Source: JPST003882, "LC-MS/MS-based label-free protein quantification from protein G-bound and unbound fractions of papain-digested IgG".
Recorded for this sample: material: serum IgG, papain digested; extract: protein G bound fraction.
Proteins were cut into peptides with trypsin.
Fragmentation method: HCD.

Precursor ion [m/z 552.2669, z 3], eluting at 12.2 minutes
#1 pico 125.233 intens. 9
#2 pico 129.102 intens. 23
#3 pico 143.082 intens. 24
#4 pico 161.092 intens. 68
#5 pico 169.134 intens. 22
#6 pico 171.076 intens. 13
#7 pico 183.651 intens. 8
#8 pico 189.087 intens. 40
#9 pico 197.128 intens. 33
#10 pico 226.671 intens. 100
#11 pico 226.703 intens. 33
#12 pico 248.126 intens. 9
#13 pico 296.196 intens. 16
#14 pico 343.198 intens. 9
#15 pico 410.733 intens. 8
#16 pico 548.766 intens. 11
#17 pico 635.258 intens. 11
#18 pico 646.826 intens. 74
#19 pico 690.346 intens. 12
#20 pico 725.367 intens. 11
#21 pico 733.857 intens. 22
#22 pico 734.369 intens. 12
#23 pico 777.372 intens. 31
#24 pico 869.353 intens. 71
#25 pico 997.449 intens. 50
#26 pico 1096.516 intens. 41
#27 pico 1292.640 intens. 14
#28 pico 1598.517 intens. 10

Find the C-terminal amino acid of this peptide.
The residue is cysteine (C).

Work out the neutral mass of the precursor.
The calculation (m/z − 1.00728) × 3 returns 1653.779 Da.

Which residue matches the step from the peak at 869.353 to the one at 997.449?
Gap: 128.096 | Match: lysine (K) | Residue mass: 128.095

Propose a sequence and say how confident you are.
TSSSPVVKSFNRNEC
ID confidence: secure
Also possible: -

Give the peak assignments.
a2+ 161.09, internal-PV-CO 169.13, b2-H2O+ 171.08, b2+ 189.09, internal-PV 197.13, a3+ 248.13, internal-PVV 296.20, y9++ 548.77, y5+ 635.26, y11++ 646.83, y12++ 690.35, y13++ 733.86, y14++ 777.37, y7+ 869.35, y8+ 997.45, y9+ 1096.52, y11+ 1292.64

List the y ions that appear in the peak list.
y5, y7, y8, y9, y11, y12, y13 and y14.